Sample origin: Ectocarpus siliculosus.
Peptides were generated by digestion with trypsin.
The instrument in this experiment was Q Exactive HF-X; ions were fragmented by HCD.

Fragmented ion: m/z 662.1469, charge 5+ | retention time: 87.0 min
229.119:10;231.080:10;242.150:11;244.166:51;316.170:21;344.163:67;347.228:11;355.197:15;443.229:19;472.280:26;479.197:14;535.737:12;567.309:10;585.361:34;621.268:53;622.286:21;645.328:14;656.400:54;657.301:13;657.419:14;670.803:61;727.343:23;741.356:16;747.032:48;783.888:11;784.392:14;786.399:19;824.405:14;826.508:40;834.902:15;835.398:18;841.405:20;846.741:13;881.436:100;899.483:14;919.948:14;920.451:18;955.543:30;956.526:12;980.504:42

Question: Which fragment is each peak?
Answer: 244.166 y_2 +PK, 472.280 y_4 +VE, 585.361 y_5 +L, 656.400 y_6 +A, 826.508 y_8 +GL, 955.543 y_9 +E, 479.197 b_8++, 535.737 b_9++ +L, 621.268 b_11++ +GN, 670.803 b_12++ +V, 727.343 b_13++ +L, 783.888 b_14++ +L, 841.405 b_15++ +D, 747.032 b_20+++, 846.741 b_23+++ +LEG, 355.197 y_3-H2O, 229.119 internal-DL, 242.150 internal-GLA, 784.392 b_14++ 13C

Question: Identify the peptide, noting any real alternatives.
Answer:
1. GREQSHM[+15.9949]DLGNVLLDKVTNDLEGLALVEPK [very strong]

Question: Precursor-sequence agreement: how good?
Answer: The error is +1.7 ppm relative to the theoretical m/z of 662.1458.

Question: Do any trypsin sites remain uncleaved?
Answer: Yes: after R2 and K16 (2 in all).

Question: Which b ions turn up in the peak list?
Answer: b8, b9, b11, b12, b13, b14, b15, b20 and b23.